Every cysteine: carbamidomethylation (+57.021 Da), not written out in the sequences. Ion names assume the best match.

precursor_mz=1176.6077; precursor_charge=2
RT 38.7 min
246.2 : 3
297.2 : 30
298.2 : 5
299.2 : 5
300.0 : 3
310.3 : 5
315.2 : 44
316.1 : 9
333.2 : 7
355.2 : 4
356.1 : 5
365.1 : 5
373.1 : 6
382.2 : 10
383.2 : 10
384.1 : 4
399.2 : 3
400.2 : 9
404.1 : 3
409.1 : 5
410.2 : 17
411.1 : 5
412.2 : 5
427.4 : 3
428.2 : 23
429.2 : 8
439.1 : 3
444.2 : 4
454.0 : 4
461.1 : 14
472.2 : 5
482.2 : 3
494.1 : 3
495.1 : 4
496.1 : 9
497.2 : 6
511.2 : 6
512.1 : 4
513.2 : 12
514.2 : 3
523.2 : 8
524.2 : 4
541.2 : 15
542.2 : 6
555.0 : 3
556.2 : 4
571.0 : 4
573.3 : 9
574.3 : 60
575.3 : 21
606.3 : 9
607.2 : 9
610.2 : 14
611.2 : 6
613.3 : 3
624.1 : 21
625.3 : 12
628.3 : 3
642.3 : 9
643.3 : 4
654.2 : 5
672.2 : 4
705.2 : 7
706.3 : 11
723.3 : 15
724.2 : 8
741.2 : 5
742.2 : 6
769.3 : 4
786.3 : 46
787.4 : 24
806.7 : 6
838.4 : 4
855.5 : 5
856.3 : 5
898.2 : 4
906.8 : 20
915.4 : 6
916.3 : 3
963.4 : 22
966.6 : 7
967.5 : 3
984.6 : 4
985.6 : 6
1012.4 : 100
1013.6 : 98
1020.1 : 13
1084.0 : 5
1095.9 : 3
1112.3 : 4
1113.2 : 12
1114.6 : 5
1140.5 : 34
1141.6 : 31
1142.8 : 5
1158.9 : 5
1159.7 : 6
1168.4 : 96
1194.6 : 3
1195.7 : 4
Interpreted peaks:
* 246.2 = y2
* 315.2 = b3
* 333.2 = y3
* 404.1 = y4
* 410.2 = b4-H2O
* 428.2 = b4
* 429.2 = b4 13C
* 444.2 = y5-NH3
* 461.1 = y5
* 513.2 = a5
* 523.2 = b5-H2O
* 541.2 = b5
* 542.2 = b5 13C
* 574.3 = y6
* 575.3 = y6 13C
* 642.3 = b6
* 643.3 = b6 13C
* 672.2 = y7-NH3
* 723.3 = b7-H2O
* 724.2 = b7-H2O 13C
* 769.3 = y8-NH3
* 786.3 = y8
* 787.4 = y8 13C
* 838.4 = b8-NH3
* 855.5 = b8
* 915.4 = y9
* 916.3 = y9 13C
* 963.4 = y18²⁺
* 1012.4 = y10
* 1140.5 = y11
* 1168.4 = prec-NH3²⁺
Candidate: EGQLLTVNEEVKPEPDLGASAR (very strong, 99%)
Modifications: none | Monoisotopic mass: 2351.1969 Da | Error: +1.7 ppm | Share of listed intensity explained: 53% | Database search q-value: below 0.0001 | Protein's organism: Bacillus subtilis

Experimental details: Origin (species): Bacillus subtilis subsp. subtilis NCIB 3610 = ATCC 6051 = DSM 10. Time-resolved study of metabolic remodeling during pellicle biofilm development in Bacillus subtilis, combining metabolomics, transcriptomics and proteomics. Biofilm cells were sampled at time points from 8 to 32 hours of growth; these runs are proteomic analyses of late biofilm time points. Sample conditions: strain: NCIB 3610; material: pellicle biofilm cells; time: 28 h. Peptides were produced with trypsin as the protease. Fragmentation by HCD. MS2 resolution: low (0.5 m/z tolerance).